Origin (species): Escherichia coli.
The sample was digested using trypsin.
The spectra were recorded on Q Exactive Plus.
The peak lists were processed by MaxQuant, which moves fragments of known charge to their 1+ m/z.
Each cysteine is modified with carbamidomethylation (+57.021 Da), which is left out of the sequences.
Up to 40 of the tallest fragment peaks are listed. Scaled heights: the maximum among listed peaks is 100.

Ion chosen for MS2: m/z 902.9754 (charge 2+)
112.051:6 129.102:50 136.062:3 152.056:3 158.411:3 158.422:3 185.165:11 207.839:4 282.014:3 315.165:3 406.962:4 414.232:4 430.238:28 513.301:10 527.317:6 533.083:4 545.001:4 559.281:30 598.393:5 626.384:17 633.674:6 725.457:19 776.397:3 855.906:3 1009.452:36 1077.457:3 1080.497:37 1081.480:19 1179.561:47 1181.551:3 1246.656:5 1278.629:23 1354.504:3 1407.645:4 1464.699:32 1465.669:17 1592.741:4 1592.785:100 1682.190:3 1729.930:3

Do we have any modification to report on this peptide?
None.

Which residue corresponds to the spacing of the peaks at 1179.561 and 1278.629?
The residue mass of valine (V) is 99.068, which matches the gap of 99.068.

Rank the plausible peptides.
- LVKGEVVASTFDEPASR [0.99]

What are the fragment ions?
185.165 = a2; 315.165 = internal-KGE; 414.232 = internal-VKGE; 430.238 = y4; 527.317 = b5; 559.281 = y5; 598.393 = a6; 626.384 = b6; 725.457 = b7; 1009.452 = y9; 1080.497 = y10; 1179.561 = y11; 1246.656 = b12; 1278.629 = y12; 1464.699 = y14; 1592.785 = y15